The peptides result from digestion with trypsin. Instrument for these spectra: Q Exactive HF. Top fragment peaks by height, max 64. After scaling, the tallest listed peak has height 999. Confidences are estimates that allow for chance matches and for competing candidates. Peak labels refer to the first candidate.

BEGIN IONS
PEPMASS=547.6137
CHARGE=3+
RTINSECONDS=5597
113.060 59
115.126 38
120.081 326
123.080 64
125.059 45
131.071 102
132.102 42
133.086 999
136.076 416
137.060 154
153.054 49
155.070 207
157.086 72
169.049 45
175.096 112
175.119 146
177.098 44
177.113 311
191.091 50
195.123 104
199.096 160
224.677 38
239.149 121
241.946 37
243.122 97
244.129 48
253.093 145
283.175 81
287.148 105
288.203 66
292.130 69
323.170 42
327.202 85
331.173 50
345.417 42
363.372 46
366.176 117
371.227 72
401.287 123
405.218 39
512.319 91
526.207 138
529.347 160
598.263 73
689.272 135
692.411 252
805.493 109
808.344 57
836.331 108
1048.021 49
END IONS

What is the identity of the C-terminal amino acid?
Residue: arginine (R).

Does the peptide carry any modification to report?
Yes, as follows: carbamidomethylation on C4.

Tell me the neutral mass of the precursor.
First m/z − 1.00728, then × 3: 1639.819 Da.

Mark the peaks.
y1 at 175.119; y2 at 288.203; y3 at 401.287; y4 at 529.347; y5 at 692.411; y6 at 805.493; b2 at 253.093; b3 at 366.176; b4 at 526.207; b5 at 689.272; b6 at 836.331; y4-NH3 at 512.319; a6 at 808.344; immonium F at 120.081; immonium Y at 136.076

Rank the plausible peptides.
* DHIC[+57.0215]YFLYQILR (confident, 99%)

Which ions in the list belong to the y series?
y1, y2, y3, y4, y5 and y6.

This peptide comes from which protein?
Mitogen-activated protein kinase 1 (MAPK1, P28482), residues 124 to 135 (other genes whose proteins hold it: 1).

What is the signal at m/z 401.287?
The annotation at m/z 401.287 is y3, which stands for the last 3 residues (ILR), charge 1+.

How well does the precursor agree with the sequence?
The computed m/z is 547.6133; the error is therefore +0.7 ppm.